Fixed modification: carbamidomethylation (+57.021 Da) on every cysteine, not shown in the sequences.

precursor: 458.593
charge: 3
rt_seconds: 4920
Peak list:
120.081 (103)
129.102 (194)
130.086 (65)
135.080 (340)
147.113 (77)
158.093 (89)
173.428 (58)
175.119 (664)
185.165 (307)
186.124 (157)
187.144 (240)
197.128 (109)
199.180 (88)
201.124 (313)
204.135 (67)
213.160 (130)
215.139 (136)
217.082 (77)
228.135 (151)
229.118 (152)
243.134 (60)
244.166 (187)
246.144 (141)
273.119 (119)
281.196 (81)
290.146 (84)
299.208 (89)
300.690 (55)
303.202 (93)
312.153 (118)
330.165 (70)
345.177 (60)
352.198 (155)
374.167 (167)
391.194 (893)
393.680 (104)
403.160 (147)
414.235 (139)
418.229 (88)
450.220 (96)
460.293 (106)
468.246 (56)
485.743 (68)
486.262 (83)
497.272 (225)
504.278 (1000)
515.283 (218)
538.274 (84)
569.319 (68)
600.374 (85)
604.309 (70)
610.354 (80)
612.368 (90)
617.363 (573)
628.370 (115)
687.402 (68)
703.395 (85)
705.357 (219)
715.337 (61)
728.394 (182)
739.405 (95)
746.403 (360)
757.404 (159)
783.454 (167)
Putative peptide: GKIDTIEIITDR, 0.99
Modified residues: none
Theoretical neutral mass: 1372.7562 Da
Matched intensity: 64%
Backbone bonds with an ion: 10 of 11
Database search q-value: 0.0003
Protein match: Heterogeneous nuclear ribonucleoproteins A2/B1 (HNRNPA2B1, P22626)
Protein positions: 136-147
Organism: Homo sapiens
Precursor neutral mass: 1372.757 Da
Cleavage: one end was not made by the enzyme
Peak labels: 175.119 [y1]; 290.146 [y2]; 391.194 [y3]; 504.278 [y4]; 617.363 [y5]; 746.403 [y6]; 186.124 [b2]; 299.208 [b3]; 414.235 [b4]; 515.283 [b5]; 628.370 [b6]; 757.404 [b7]; 158.093 [y1-NH3]; 273.119 [y2-NH3]; 374.167 [y3-NH3]; 728.394 [y6-H2O]; 281.196 [b3-H2O]; 497.272 [b5-H2O]; 610.354 [b6-H2O]; 739.405 [b7-H2O]; 600.374 [a6]; 187.144 [internal TI-CO]; 197.128 [internal TI-H2O]; 201.124 [internal ID-CO]; 215.139 [internal TI]; 217.082 [internal DT]; 229.118 [internal ID]; 243.134 [internal IE]; 312.153 [internal IDT-H2O]; 330.165 [internal IDT]

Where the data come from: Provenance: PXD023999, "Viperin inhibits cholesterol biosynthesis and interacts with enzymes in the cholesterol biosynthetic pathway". The analysed material came from Homo sapiens. Sample conditions: strain: HEK293T; material: cells; genotype: 3x-FLAG-viperin overexpression; treatment: anti-FLAG pull-down; extract: anti-FLAG immunoprecipitation. Protein digestion was performed with trypsin. Instrument and fragmentation method: Orbitrap Fusion, HCD.